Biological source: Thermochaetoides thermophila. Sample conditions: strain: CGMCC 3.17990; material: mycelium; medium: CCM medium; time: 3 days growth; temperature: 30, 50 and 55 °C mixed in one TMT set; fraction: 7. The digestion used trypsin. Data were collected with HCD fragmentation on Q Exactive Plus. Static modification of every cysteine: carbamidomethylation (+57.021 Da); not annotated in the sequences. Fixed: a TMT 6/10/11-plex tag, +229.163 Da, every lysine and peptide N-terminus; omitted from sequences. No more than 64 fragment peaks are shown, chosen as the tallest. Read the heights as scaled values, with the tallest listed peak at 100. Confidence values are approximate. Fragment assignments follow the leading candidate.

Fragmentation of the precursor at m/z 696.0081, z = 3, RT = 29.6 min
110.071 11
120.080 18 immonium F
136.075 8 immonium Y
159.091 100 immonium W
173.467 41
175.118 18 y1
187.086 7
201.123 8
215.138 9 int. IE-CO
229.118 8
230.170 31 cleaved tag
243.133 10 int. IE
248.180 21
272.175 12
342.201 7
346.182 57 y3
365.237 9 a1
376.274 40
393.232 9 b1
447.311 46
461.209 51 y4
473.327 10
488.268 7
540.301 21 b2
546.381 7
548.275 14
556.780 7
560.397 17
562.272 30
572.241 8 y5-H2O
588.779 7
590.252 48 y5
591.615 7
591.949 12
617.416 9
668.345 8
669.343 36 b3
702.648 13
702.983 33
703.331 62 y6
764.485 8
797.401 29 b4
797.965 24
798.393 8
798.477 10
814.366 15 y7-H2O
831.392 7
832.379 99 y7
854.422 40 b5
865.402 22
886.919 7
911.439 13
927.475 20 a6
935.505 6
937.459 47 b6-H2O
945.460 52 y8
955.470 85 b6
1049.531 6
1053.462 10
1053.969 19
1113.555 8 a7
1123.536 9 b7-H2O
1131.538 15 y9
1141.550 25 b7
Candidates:
* YFEQGTWIELEN(deam)GNR: 99%
PTMs: deamidation on N12
Formula: C91[13C]4H137N22[15N]O30
Share of listed intensity explained: 64%
Bonds covered: 13 of 14
Protein match: Nucleoporin NUP170 (NUP170, G0S7B6)
Position in protein: 510-524
Measured neutral mass: 2085.002 Da
Residues the ladder does not order: G13-N14